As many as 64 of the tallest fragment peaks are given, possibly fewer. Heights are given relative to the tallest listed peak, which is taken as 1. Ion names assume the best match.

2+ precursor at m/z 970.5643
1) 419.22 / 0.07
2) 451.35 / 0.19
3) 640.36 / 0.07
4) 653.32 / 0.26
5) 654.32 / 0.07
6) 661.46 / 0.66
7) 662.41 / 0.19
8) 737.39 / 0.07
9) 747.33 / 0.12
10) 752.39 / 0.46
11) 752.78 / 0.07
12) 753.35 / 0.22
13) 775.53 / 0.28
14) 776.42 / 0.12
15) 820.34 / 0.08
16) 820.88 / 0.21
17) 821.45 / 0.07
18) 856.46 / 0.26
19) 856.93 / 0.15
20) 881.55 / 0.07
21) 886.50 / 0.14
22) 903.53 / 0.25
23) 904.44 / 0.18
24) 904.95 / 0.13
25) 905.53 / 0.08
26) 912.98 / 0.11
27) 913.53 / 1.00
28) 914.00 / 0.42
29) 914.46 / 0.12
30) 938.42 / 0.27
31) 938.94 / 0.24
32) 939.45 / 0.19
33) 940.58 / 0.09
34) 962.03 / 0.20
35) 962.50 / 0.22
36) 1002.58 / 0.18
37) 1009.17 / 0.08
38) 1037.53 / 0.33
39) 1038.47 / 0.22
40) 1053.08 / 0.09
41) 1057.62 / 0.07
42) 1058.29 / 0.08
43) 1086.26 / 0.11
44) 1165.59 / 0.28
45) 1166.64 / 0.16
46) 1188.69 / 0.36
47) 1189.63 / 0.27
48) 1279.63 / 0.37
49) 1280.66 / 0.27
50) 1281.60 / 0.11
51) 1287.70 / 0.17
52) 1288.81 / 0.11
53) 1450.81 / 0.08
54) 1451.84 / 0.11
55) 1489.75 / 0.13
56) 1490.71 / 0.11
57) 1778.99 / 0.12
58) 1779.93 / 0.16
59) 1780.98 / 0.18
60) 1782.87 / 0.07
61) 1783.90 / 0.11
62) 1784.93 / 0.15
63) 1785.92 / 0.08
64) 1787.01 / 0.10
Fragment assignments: 419.22 b(1), 451.35 y(1), 653.32 b(3), 654.32 b(3) 13C, 661.46 y(3), 662.41 y(3) 13C, 752.39 b(4), 775.53 y(4), 776.42 y(4) 13C, 886.50 y(5)-NH3, 903.53 y(5), 904.44 y(5) 13C, 938.42 b(5), 1002.58 y(6), 1037.53 b(6), 1038.47 b(6) 13C, 1165.59 b(7), 1166.64 b(7) 13C, 1188.69 y(7), 1189.63 y(7) 13C, 1279.63 b(8), 1280.66 b(8) 13C, 1287.70 y(8), 1288.81 y(8) 13C, 1450.81 y(9), 1489.75 b(10), 1490.71 b(10) 13C
Sequences that fit:
* [TMTpro]-NAYVWVQNPLK[TMTpro] | 0.99
Modified residues: a TMTpro tag on the N-terminus and a TMTpro tag on K11
Intensity explained: 52%
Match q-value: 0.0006
Residues the ladder does not order: P9-L10

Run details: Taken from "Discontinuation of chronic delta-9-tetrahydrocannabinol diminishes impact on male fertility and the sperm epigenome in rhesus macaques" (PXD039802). Source organism: Macaca mulatta. Experimental condition: run type: fraction series; material: seminal fluid; mixed conditions: pre-THC, moderate THC, heavy THC and post-discontinuation samples plus pooled reference. The digestion used trypsin. The mass spectrometer was Orbitrap Fusion. The fragment scans are low resolution (about ±0.5 m/z).